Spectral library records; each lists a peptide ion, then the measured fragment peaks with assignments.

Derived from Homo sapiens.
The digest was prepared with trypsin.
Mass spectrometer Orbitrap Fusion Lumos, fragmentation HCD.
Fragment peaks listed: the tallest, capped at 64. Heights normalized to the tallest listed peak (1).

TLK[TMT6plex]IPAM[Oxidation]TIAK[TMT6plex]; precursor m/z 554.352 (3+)
110.07=0.05
141.10=0.09 = int(PA-CO)
169.10=0.13 = int(PA)
178.33=0.07
187.14=0.28 = a2
215.14=0.06 = b2
230.17=0.45 = tag ion
248.18=0.03
249.09=0.03 = int(M[Oxidation]T)
252.13=0.03
253.09=0.03
270.15=0.03
286.70=0.10 = b3++
313.24=0.04
316.13=0.13 = int(PAM[Oxidation])
330.27=0.08
335.23=0.08
370.75=0.06
376.28=0.35 = y1
386.26=0.06
393.73=0.03
395.74=0.04 = y5-H2O++
399.17=0.10
417.18=0.07 = int(PAM[Oxidation]T)
443.35=0.11 = int(LK[TMT6plex]-CO)
444.27=0.06
446.31=0.03
447.31=0.98 = y2
447.79=0.03
456.79=0.04 = y7-CH4SO++
471.35=0.17 = int(LK[TMT6plex])
479.78=0.03 = y7-H2O++
488.79=0.05 = y7++
494.79=0.03
499.34=0.13
502.27=0.03
512.25=0.02
536.31=0.08
542.33=0.03 = b8-H2O++
544.40=0.08 = a3
560.40=0.34 = y3
571.40=0.04
572.40=1.00 = b3
584.43=0.04 = int(LK[TMT6plex]I)
587.80=0.03
612.43=0.04
639.44=0.03 = int(K[TMT6plex]IPA)
643.43=0.05 = y4-H2O
649.39=0.04
657.49=0.16 = a4
661.44=0.40 = y4
685.48=0.41 = b4
686.73=0.04
691.96=0.03
726.47=0.03
744.48=0.16 = y5-CH4SO
808.48=0.07 = y5
815.52=0.14 = y6-CH4SO
853.57=0.05 = b6
879.51=0.04 = y6
894.56=0.05
912.57=0.27 = y7-CH4SO
958.56=0.02 = y7-H2O
976.57=0.09 = y7
Match confidence: almost certain

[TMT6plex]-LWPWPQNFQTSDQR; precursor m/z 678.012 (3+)
115.09=0.08
120.08=0.09 = imm F
136.08=0.03
159.09=0.08 = imm W
175.12=0.06 = y1
178.31=0.04
178.33=0.11
198.12=0.05 = int(PQ-CO)
226.12=0.21 = int(PQ)
230.17=0.15 = tag ion
234.12=0.02
243.11=0.02 = int(QN)
251.17=0.06
256.14=0.06 = int(WP-CO)
265.17=0.07
284.14=0.10 = int(WP)
286.15=0.05 = y2-NH3
299.70=0.21
303.18=0.53 = y2
315.26=0.07 = a1
323.13=0.03
340.16=0.12 = int(PQN)
343.26=0.39 = b1
376.28=0.03
383.73=0.03
390.18=0.02 = int(QNF)
392.74=0.10
400.28=0.03
406.74=0.03
418.20=0.03 = y3
470.21=0.03
485.34=0.04
487.23=0.05 = y4-H2O
497.33=0.05
501.34=0.10 = a2
505.24=0.07 = y4
528.33=0.03
529.33=1.00 = b2
593.27=0.03
602.27=0.06 = y10-NH3++
606.29=0.17 = y5
610.79=0.02 = y10++
612.85=0.04
626.39=0.14 = b3
655.38=0.04
683.41=0.04
716.33=0.04 = y6-H2O
717.32=0.07 = y6-NH3
734.34=0.17 = y6
784.47=0.32 = a4
811.47=0.02
812.47=0.52 = b4
881.41=0.19 = y7
891.40=0.03
978.43=0.07 = y8-NH3
995.45=0.34 = y8
1037.57=0.05 = b6
1106.48=0.10 = y9-NH3
1123.52=0.10 = y9
1134.49=0.05
1151.62=0.03 = b7
1185.53=0.03
1203.54=0.09 = y10-NH3
1220.57=0.29 = y10
Match confidence: almost certain

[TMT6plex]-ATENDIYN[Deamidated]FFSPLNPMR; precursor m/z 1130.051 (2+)
110.07=0.11
120.08=0.06 = imm F
125.61=0.06
136.07=0.05 = imm Y
138.05=0.05
175.12=0.18 = y1
178.32=0.14
178.34=0.26
201.11=0.04
230.17=0.40 = tag ion
273.21=0.15 = a1
301.21=0.28 = b1
325.19=0.09 = int(PLN)
343.25=0.04
386.19=0.19 = y3-NH3
402.25=0.12 = b2
403.21=0.16 = y3
467.23=0.04
500.23=0.07 = y4-NH3
503.30=0.04 = a3
517.26=0.05 = y4
531.30=0.17 = b3
608.39=0.13
645.34=0.08 = b4
688.39=0.04
710.37=0.06 = y6-NH3
727.39=0.14 = y6
730.06=0.08
739.38=0.07
760.37=0.73 = b5
760.52=0.05
763.06=0.04
796.08=0.05
802.97=0.05
814.42=0.06 = y7
873.45=0.26 = b6
961.49=0.09 = y8
976.02=0.05
1004.53=0.09
1008.50=0.05
1009.52=0.04
1026.03=0.04
1036.51=0.21 = b7
1040.04=0.16
1054.52=0.06
1100.51=0.04
1107.54=0.05
1108.56=1.00 = y9
1115.56=0.05
1121.55=0.20 = precursor-NH3++
1133.54=0.04 = b8-H2O
1134.52=0.05 = b8-NH3
1151.54=0.48 = b8
1177.58=0.05
1206.56=0.06 = y10-NH3
1223.59=0.18 = y10
1224.59=0.20 = y10 iso1
1230.55=0.04
1298.61=0.07 = b9
1386.63=0.08
1387.65=0.12
1499.73=0.08 = y12
1500.73=0.13 = y12 iso1
1515.71=0.04
Match confidence: almost certain

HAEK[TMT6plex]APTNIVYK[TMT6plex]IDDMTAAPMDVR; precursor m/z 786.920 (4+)
110.07=0.36 = imm H
136.08=0.05 = imm Y
175.12=0.19 = y1
178.32=0.13
178.34=0.07
181.11=0.12 = a2
209.10=0.23 = b2
230.17=0.25 = tag ion
257.16=0.05 = y2-NH3
274.19=1.00 = y2
313.15=0.05
320.14=0.10 = b3-H2O
344.13=0.13 = int(PMD)
348.21=0.16 = b4++
369.73=0.14
376.28=0.05
383.73=0.38 = b5++
473.33=0.05
482.78=0.04 = b7++
530.79=0.07 = b8-H2O++
531.79=0.04
539.80=0.17 = b8++
558.35=0.11 = int(AEK[TMT6plex])
582.34=0.12
587.33=0.05 = b9-H2O++
587.82=0.05 = b9-NH3++
596.34=0.18 = b9++
617.31=0.15 = y5
629.38=0.09 = int(AEK[TMT6plex]A)
642.05=0.04 = b13+++
645.87=0.06 = b10++
646.38=0.06 = b10++ iso1
680.39=0.07 = b14+++
688.35=0.07 = y6
695.41=0.06 = b4
718.74=0.10 = b15+++
738.45=0.07 = a5
759.39=0.07 = y7
762.76=0.05
766.44=0.11 = b5
782.67=0.06 = precursor-NH3++++
790.10=0.06
796.10=0.06 = b17+++
846.44=0.04 = y13++
860.43=0.06 = y8
864.47=0.05
927.97=0.16 = y14++
936.85=0.05
963.55=0.05
977.51=0.20 = y15++
978.49=0.05
979.52=0.09 = y22+++
991.48=0.23 = y9
1003.21=0.06 = y23+++
1003.54=0.12 = y23+++ iso1
1034.05=0.05 = y16++
1034.56=0.05
1077.62=0.05
1078.10=0.05
1091.06=0.06 = y17++
1106.50=0.12 = y10
1190.12=0.13 = y19++
1221.53=0.08 = y11
1334.60=0.06 = y12
Match confidence: almost certain

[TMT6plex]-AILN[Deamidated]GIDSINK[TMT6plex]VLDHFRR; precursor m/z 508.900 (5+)
110.07=0.05 = imm H
120.08=0.09 = imm F
136.08=0.05
141.10=0.04
143.12=0.05
173.13=0.05
175.12=0.16 = y1
178.33=0.09
229.12=0.06 = int(LN[Deamidated])
230.17=0.20 = tag ion
240.13=0.08
251.12=0.05
273.21=0.06 = a1
299.66=0.05 = y4-NH3++
301.21=0.38 = b1
308.18=0.72 = y4++
376.28=0.10
383.76=0.07
386.30=0.15 = a2
414.29=1.00 = b2
433.93=0.04 = y8+++
447.31=0.07
459.25=0.04
463.31=0.08
466.27=0.04
471.77=0.06 = y7++
471.95=0.19 = y9+++
527.38=0.38 = b3
532.65=0.08
532.98=0.10
538.65=0.55 = y11+++
562.38=0.07
570.99=0.16
571.33=0.20
577.00=0.88 = y12+++
590.32=0.04
598.32=0.04 = y4-NH3
614.69=0.08 = y13+++
615.03=0.13 = y13+++ iso1
615.35=0.11 = y4
627.69=0.04
633.70=0.19 = y14+++
642.40=0.13 = b4
666.04=0.07
666.37=0.10
671.43=0.07 = a5
672.04=0.20 = y15+++
698.43=0.04
699.42=0.68 = b5
703.40=0.04
713.35=0.05 = y5-NH3
729.42=0.05
730.39=0.04
762.49=0.04
777.93=0.05
786.44=0.04
786.94=0.06
787.44=0.07
799.49=0.05
826.44=0.05 = y6-NH3
843.47=0.04 = y6
849.52=0.07 = b12++
999.60=0.07
1114.63=0.14
Match confidence: almost certain